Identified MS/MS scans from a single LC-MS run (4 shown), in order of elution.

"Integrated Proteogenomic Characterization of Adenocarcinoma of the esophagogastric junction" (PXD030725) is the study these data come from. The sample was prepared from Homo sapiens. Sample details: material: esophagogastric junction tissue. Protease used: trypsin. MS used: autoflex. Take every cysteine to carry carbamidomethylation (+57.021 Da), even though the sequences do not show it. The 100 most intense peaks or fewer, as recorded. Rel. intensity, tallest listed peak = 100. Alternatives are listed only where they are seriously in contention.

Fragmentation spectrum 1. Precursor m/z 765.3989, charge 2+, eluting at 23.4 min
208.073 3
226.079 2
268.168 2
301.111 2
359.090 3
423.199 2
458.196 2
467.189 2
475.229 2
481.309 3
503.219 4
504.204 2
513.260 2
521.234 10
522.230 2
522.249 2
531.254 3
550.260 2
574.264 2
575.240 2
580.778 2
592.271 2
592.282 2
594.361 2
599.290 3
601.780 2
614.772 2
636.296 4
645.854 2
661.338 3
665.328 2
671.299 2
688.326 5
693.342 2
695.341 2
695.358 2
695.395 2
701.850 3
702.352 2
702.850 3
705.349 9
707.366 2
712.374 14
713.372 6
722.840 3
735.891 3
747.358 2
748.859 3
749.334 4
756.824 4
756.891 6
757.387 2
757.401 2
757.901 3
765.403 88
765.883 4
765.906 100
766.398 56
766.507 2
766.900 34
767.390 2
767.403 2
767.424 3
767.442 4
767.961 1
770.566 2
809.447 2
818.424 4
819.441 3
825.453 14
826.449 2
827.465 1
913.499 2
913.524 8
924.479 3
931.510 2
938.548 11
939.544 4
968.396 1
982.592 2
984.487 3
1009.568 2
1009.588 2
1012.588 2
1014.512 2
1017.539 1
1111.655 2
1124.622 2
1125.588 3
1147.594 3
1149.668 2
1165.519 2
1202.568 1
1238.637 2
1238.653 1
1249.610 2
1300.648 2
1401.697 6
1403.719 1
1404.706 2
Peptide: KYNDALIISEHAR
Confidence in the match: 99%
Modified residues: none | Chemical formula: C67H108N20O21 | Bonds covered: 9 of 12 | Residues whose order the peaks leave open: S9-E10, H11-R13
Explained peaks: y5 599.29, y6 712.37, y7 825.45, y8 938.55, y9 1009.59, y10 1124.62, y11 1238.65, y12 1401.70, b4 521.23, b5 592.27, b6 705.35, b7 818.42, b8 931.51, b10 1147.59, y6-NH3 695.34, b4-H2O 503.22, b4-NH3 504.20, b5-H2O 574.26, b5-NH3 575.24, b6-NH3 688.33, b8-H2O 913.52, parent-NH3(2+) 756.89, parent(2+) 765.40, y6 isotope 713.37, parent-NH3(2+) isotope 757.39, parent(2+) isotope 765.91, y7 isotope 826.45, y8 isotope 939.54

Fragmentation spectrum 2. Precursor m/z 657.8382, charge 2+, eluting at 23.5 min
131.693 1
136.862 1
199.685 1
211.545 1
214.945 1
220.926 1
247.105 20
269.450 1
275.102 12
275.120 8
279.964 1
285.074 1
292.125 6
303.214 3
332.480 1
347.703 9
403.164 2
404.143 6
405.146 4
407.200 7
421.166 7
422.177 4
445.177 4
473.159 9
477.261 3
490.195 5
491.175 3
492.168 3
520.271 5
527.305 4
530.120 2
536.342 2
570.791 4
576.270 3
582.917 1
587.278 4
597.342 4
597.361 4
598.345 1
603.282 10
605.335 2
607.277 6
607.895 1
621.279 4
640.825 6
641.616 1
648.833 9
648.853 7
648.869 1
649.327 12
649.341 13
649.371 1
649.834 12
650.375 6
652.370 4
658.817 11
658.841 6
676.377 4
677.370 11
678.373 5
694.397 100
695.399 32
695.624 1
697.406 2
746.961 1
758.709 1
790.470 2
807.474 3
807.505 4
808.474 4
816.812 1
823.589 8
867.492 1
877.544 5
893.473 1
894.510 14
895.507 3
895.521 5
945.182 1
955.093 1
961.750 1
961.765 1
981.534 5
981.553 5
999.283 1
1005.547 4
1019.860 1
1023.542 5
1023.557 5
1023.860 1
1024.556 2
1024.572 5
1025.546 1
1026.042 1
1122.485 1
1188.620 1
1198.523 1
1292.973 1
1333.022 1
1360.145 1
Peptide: QYESLPATHIR
Confidence in the match: 99%
Modified residues: none | Chemical formula: C58H91N17O18 | Bonds covered: 6 of 10 | Residues whose order the peaks leave open: Q1-Y2, A7-I10
Explained peaks: y5 597.34, y6 694.40, y6(2+) 347.70, y7 807.47, y8 894.51, y9 1023.56, b2 292.13, b3 421.17, b5 621.28, b10(2+) 570.79, y6-H2O 676.38, y6-NH3 677.37, y7-NH3 790.47, y9-H2O 1005.55, b2-NH3 275.10, b3-H2O 403.16, b3-NH3 404.14, b4-H2O 490.20, b4-NH3 491.18, b5-H2O 603.28, parent-H2O(2+) 648.83, parent-NH3(2+) 649.33, internal-PATH 407.20, y5 isotope 598.35, parent-NH3(2+) isotope 649.83, y6-NH3 isotope 678.37, y6 isotope 695.40, y8 isotope 895.51, y8 isotope 895.52, y9 isotope 1024.56

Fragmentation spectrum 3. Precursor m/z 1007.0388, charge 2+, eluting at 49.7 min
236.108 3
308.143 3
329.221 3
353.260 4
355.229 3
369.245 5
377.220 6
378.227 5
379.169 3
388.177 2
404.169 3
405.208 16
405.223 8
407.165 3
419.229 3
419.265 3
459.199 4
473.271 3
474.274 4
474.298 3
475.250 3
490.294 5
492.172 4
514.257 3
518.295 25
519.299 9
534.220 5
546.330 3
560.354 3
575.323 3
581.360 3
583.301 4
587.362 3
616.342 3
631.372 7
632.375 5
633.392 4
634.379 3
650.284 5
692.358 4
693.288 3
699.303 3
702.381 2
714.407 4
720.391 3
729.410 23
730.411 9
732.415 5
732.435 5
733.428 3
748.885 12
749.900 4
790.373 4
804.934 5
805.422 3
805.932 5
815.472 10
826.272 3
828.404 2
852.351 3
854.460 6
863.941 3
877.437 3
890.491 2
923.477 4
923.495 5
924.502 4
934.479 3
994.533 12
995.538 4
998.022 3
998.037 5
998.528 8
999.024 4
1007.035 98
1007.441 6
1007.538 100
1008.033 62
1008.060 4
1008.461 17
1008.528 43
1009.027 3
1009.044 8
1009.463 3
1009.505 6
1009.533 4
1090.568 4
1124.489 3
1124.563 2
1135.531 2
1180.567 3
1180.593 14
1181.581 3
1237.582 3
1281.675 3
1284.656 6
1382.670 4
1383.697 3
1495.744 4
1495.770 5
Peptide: AYAVILTTGEAGHPSADVLK
Confidence in the match: 99%
Modified residues: none | Chemical formula: C90H145N23O29 | Bonds covered: 12 of 19 | Residues whose order the peaks leave open: A1-A3, G12-H13, P14-A16, D17-V18, L19-K20
Explained peaks: y4 474.30, y7 729.41, y9 923.50, y10 994.53, y12 1180.59, y14 1382.67, y15 1495.77, y16(2+) 804.93, y17(2+) 854.46, b4 405.21, b5 518.30, b6 631.37, b7 732.44, b9 890.49, b11 1090.57, b13 1284.66, b18(2+) 877.44, b7-H2O 714.41, b8-H2O 815.47, a4 377.22, parent-H2O(2+) 998.04, parent-NH3(2+) 998.53, parent(2+) 1007.04, internal-GHPS 379.17, b5 isotope 519.30, b6 isotope 632.38, y7 isotope 730.41, y9 isotope 924.50, y10 isotope 995.54, parent-NH3(2+) isotope 999.02, parent(2+) isotope 1007.54, parent(2+) 2nd isotope 1008.03, parent(2+) 3rd isotope 1008.53

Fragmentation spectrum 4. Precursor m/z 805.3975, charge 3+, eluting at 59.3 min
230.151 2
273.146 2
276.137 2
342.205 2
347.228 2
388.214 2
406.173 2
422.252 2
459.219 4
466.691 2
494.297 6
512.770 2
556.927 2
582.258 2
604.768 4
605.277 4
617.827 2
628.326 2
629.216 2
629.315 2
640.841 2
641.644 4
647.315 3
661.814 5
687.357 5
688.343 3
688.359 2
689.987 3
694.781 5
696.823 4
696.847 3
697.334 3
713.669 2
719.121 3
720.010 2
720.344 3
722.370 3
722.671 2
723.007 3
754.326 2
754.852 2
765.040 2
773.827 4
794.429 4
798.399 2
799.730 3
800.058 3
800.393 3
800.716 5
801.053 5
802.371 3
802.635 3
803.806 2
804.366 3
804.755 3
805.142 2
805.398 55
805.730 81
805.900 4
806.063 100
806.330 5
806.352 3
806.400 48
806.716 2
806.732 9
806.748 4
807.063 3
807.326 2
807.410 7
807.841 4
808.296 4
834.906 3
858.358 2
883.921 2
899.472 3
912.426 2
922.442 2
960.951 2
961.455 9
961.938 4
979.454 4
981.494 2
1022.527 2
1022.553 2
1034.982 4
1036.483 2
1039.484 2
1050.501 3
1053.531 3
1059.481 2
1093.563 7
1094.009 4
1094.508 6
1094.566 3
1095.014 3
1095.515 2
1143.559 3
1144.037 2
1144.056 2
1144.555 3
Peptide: KVEQCRDEYLADLYHFVTK
Confidence in the match: 90%
Modified residues: only the fixed ones | Chemical formula: C108H164N28O33S | Bonds covered: 8 of 18 | Residues whose order the peaks leave open: E3-Y9, D12-L13, Y14-H15, V17-K19
Explained peaks: y3 347.23, y4 494.30, y6 794.43, y8 1022.53, y9 1093.56, y17(2+) 1094.01, y18(2+) 1143.56, b9(2+) 604.77, b11(2+) 696.82, b15(2+) 960.95, y2-H2O 230.15, y13-H2O(2+) 798.40, b13-NH3(2+) 802.37, parent-NH3(3+) 799.73, parent(3+) 805.40, parent-NH3(3+) isotope 800.06, parent-NH3(3+) 2nd isotope 800.39, parent(3+) isotope 805.73, parent(3+) 2nd isotope 806.06, parent(3+) 3rd isotope 806.40, y17(2+) isotope 1094.51, y9 isotope 1094.57, y17(2+) 2nd isotope 1095.01, y17(2+) 3rd isotope 1095.52, y18(2+) isotope 1144.06, y18(2+) 2nd isotope 1144.56